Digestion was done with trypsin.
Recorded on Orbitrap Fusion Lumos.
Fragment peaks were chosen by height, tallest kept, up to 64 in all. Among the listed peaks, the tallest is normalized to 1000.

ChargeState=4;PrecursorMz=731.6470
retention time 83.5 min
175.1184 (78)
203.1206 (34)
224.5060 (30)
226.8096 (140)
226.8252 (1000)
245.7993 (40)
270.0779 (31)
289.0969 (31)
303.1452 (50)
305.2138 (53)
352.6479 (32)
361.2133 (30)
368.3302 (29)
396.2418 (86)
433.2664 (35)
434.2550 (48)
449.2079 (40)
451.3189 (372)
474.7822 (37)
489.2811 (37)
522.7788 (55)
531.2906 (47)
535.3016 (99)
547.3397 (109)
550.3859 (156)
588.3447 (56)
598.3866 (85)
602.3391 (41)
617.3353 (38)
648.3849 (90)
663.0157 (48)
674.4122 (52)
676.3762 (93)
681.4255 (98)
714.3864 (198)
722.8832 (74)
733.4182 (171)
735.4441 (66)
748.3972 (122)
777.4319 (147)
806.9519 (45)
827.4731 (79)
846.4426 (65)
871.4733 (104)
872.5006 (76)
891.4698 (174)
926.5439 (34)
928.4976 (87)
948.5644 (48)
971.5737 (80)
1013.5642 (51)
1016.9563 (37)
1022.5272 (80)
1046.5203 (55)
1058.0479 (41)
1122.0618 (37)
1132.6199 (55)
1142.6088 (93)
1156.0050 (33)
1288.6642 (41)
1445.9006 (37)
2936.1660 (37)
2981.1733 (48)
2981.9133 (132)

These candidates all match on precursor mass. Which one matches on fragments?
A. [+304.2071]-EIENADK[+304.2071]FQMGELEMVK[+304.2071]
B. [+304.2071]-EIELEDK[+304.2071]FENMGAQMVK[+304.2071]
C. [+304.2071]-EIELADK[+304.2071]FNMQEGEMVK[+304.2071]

Candidate B.

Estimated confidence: 99%
Interpreted peaks: y1 451.3189, b7^2 733.4182, y2 550.3859, b2 547.3397, b9^2 871.4733, y3 681.4255, b3 676.3762, a3 648.3849, b10^2 928.4976, b12^2 1022.5272, cleaved tag 305.2138, b1 434.2550, b8^2 806.9519, b13^2 1058.0479, b14^2 1122.0618